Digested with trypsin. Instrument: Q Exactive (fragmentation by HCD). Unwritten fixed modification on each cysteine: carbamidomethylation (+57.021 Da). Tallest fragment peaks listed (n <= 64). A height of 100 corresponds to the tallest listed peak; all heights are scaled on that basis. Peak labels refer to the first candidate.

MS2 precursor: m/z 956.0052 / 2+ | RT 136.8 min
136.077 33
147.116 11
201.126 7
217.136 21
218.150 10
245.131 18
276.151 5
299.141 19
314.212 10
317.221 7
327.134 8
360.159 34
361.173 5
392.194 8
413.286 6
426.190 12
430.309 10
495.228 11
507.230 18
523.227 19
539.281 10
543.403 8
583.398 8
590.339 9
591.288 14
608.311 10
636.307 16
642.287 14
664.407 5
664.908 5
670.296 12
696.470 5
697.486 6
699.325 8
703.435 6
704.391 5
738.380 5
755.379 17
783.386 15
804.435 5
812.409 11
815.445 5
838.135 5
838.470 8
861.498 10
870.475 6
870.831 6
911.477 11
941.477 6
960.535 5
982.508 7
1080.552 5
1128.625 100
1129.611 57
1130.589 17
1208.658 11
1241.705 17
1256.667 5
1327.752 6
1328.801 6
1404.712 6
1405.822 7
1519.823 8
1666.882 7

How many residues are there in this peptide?
16 amino acid residues.

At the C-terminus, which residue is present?
K (lysine).

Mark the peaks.
136.077 is Y immonium | 147.116 is y1 | 201.126 is y2-NH3 | 217.136 is a2 | 218.150 is y2 | 245.131 is b2 | 317.221 is y3 | 360.159 is internal PFD | 392.194 is b3 | 413.286 is y4-NH3 | 430.309 is y4 | 507.230 is b4 | 523.227 is internal PFDY | 590.339 is y5 | 636.307 is internal PFDYL | 670.296 is b5 | 699.325 is internal PAEQLC | 703.435 is y6 | 783.386 is b6 | 960.535 is y8 | 1128.625 is y10 | 1241.705 is y11 | 1519.823 is y13 | 1666.882 is y14

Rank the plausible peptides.
FPFDYLPAEQLCIVAK, secure

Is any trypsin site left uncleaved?
Missed cleavages: none.